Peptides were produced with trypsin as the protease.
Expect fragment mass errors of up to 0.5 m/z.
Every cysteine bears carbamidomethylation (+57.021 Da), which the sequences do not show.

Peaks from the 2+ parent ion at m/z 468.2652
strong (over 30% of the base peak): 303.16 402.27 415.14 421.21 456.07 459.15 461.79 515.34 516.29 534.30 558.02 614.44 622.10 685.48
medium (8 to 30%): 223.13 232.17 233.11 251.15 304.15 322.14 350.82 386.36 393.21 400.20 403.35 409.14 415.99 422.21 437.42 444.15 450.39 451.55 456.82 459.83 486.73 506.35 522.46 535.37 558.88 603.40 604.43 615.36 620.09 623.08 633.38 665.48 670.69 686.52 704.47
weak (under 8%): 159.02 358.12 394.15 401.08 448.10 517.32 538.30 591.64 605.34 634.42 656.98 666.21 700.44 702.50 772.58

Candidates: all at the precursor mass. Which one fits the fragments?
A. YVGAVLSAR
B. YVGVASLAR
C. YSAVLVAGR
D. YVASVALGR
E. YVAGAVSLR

YSAVLVAGR, candidate C. Matched b and y fragment ions: 3 for A, 3 for B, 14 for C, 8 for D and 3 for E.

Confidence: 0.99
Annotated peaks: [(232.17, "y2+"), (303.16, "y3+"), (402.27, "y4+"), (515.34, "y5+"), (614.44, "y6+"), (685.48, "y7+"), (772.58, "y8+"), (251.15, "b2+"), (322.14, "b3+"), (421.21, "b4+"), (534.30, "b5+"), (633.38, "b6+"), (704.47, "b7+"), (223.13, "a2+"), (393.21, "a4+"), (506.35, "a5+"), (459.15, "prec-H2O++"), (422.21, "b4+ iso1"), (516.29, "y5+ iso1"), (535.37, "b5+ iso1"), (634.42, "b6+ iso1"), (686.52, "y7+ iso1")]